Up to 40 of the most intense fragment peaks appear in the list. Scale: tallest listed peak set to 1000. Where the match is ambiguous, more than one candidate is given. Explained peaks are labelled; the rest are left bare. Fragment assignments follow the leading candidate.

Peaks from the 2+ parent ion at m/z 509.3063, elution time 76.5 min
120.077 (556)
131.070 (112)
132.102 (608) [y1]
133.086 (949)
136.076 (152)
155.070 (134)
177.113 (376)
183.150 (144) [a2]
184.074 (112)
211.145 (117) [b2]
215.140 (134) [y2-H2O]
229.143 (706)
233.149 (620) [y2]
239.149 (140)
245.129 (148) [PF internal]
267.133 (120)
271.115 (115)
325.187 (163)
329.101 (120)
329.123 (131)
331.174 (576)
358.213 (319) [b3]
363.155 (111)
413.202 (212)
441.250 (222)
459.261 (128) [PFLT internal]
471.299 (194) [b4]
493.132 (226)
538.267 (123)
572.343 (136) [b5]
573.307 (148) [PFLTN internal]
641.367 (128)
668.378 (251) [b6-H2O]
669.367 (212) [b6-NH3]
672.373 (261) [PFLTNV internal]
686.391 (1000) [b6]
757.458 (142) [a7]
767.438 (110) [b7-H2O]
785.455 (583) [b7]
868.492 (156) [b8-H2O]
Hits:
1. LPFLTNVTL - 0.90
Modified residues: none | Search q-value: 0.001 | Protein match: Acyl-CoA:lysophosphatidylglycerol acyltransferase 1 (LPGAT1, Q92604) | Location: 204-212 | Observed mass: 1016.598 Da | Order not shown by the fragments: L1-P2

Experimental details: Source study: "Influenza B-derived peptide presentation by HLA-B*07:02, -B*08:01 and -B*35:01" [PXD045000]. The sample under study is from Homo sapiens. Peptides analyzed as is, no protease digest. The mass spectrometer was Q Exactive.